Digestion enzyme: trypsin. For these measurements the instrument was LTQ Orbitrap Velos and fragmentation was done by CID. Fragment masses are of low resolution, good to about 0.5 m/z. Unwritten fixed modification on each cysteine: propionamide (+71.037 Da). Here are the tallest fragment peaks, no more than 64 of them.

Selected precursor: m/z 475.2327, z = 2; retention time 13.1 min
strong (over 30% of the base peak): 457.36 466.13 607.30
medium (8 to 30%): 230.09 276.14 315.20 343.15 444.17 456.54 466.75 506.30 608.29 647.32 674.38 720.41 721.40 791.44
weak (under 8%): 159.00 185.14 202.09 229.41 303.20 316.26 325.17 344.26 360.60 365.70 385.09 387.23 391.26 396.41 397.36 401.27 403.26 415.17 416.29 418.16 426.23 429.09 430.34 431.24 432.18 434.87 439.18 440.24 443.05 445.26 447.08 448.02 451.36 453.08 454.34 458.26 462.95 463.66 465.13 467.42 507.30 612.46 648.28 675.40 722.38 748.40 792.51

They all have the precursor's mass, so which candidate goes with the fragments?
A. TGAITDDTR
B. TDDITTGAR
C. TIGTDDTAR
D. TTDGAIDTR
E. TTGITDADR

Option: A; peptide: TGAITDDTR. b and y ions matched to peaks: 13 for A, 3 for B, 0 for C, 4 for D and 0 for E.

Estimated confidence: very high
Peaks accounted for: b(2) at 159.00, a(3) at 202.09, b(3) at 230.09, y(2) at 276.14, a(4) at 315.20, b(4)-H2O at 325.17, b(4) at 343.15, y(3) at 391.26, b(5)-H2O at 426.23, b(5) at 444.17, prec-H2O^2+ at 466.13, y(4) at 506.30, y(4) iso1 at 507.30, y(5) at 607.30, y(5) iso1 at 608.29, b(7) at 674.38, b(7) iso1 at 675.40, y(6) at 720.41, y(6) iso1 at 721.40, y(7) at 791.44, y(7) iso1 at 792.51